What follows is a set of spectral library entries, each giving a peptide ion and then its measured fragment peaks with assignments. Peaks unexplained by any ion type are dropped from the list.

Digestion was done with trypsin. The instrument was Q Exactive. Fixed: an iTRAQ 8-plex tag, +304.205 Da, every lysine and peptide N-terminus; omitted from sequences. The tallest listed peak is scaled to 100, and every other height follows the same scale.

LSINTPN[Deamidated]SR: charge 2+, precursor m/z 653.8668
(175.119 20) "y1" / (262.151 100) "y2" / (305.209 11) "tag ion" / (359.168 3) "y3-H2O" / (377.177 8) "y3"
(390.299 5) "a1" / (418.293 23) "b1" / (457.204 8) "y4-NH3" / (474.229 7) "y4" / (487.315 6) "b2-H2O"
(505.326 12) "b2" / (600.394 3) "b3-H2O" / (689.326 5) "y6" / (732.448 8) "b4" / (833.497 6) "b5"
(889.434 17) "y8" / (1045.567 7) "b7"
Assignment confidence: confident